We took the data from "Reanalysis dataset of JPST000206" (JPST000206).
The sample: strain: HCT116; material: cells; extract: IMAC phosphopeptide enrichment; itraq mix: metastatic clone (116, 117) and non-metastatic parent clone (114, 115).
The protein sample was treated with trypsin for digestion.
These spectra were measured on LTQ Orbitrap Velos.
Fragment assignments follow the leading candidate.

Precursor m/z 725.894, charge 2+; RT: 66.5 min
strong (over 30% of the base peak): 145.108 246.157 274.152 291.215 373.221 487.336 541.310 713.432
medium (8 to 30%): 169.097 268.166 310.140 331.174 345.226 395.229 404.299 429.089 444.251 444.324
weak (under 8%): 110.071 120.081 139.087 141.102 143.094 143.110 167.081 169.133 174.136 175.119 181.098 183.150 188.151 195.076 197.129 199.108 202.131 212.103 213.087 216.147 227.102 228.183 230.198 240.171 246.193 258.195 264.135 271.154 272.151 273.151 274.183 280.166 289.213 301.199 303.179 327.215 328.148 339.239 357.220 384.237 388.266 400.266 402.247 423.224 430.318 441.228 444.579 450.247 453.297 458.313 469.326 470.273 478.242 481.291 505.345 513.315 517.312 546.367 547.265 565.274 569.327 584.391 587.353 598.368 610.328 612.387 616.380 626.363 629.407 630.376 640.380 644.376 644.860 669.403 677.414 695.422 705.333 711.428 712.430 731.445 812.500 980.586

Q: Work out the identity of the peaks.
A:
  274.152 b(1)
  713.432 y(5)-H3PO4
  291.215 y(1)
  246.157 a(1)
  487.336 y(3)-H3PO4
  145.108 cleaved tag
  373.221 b(2)
  541.310 b(4)
  404.299 y(2)
  169.097 int(PA)
  268.166 int(VPA)
  345.226 a(2)
  470.273 b(3)
  616.380 y(4)-H3PO4
  141.102 int(PA-CO)
  812.500 y(6)-H3PO4
  513.315 a(4)
  169.133 int(VP-CO)
  640.380 b(5)
  612.387 a(5)
  197.129 int(VP)
  227.102 int(PE)
  357.220 y(5)-H3PO4(2+)
  980.586 y(8)-H3PO4
  199.108 int(PE-CO)

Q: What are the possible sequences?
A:
  (+144.10)-EVPAVPET(+79.97)LK(+144.10)	secure, 99%

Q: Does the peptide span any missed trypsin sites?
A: None were missed.

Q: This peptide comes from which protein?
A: Large ribosomal subunit protein uL30 (RPL7, P18124), residues 10 to 19.

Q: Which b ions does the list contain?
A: b1, b2, b3, b4 and b5.

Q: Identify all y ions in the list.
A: y1 and y2.